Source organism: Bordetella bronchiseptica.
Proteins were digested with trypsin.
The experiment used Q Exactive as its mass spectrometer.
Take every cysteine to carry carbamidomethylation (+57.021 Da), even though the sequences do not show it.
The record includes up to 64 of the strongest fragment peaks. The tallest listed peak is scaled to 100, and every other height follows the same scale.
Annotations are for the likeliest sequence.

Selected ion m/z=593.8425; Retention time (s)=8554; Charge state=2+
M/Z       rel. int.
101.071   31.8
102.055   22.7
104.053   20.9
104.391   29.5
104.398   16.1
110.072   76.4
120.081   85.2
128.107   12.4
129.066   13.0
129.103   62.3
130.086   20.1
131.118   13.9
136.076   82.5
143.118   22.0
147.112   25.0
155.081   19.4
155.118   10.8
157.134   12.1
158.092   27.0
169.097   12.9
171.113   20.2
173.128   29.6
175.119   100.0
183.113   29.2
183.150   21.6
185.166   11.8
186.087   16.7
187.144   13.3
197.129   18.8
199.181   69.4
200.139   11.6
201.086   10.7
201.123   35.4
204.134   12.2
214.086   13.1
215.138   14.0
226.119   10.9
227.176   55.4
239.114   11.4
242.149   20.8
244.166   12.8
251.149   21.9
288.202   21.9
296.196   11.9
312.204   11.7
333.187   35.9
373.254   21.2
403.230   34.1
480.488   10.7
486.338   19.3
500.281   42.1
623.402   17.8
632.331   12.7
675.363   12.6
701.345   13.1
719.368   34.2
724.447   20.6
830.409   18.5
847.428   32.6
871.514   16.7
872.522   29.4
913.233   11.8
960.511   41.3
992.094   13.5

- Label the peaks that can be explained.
  y1 = 175.119; y3 = 333.187; y6 = 632.331; y7 = 719.368; y8 = 847.428; y9 = 960.511; b2 = 227.176; y1-NH3 = 158.092; a2 = 199.181; immonium Q = 101.071

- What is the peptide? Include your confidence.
  ILLQSALDASR (prob. 0.99)

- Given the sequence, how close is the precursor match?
  That is an error of -1.1 ppm, since the calculated m/z is 593.8431.

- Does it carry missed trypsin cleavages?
  Count: 0.